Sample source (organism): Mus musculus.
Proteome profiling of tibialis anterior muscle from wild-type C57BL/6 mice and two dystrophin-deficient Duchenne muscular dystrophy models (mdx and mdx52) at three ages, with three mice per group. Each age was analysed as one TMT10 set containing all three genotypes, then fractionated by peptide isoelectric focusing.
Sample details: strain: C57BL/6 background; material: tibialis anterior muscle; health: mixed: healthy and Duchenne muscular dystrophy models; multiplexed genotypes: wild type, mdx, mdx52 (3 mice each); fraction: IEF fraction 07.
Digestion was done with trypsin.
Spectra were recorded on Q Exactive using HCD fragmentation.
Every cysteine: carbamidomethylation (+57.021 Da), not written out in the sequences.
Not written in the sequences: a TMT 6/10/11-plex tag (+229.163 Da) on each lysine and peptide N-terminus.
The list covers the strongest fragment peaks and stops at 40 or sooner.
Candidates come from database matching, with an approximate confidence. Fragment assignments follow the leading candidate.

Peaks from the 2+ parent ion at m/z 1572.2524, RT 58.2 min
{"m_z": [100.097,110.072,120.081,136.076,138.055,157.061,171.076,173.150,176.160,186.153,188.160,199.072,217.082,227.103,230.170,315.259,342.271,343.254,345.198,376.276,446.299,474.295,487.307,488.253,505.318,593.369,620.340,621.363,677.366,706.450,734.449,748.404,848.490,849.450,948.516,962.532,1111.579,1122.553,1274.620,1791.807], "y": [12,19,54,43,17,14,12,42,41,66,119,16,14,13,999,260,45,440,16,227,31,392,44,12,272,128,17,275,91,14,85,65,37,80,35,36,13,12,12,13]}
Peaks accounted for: 376.28: y(1) | 505.32: y(2) | 620.34: y(3) | 677.37: y(4) | 748.40: y(5) | 849.45: y(6) | 948.52: y(7) | 1111.58: y(8) | 343.25: b(1) | 474.30: b(2) | 621.36: b(3) | 734.45: b(4) | 848.49: b(5) | 962.53: b(6) | 1122.55: b(7) | 487.31: y(2)-H2O | 315.26: a(1) | 446.30: a(2) | 593.37: a(3) | 706.45: a(4) | 199.07: int(TD-H2O) | 217.08: int(TD) | 120.08: imm(F) | 136.08: imm(Y) | 230.17: intact tag
Top candidate: IMFINNCSLTDDSEYYVTAGDEK - 0.99
Theoretical neutral mass: 3142.4881 Da
Error: +0.7 ppm
Matched intensity: 89%
Bond coverage: 15 of 22
Measured neutral mass: 3142.490 Da
Order not fixed by the main ion series: S8-Y15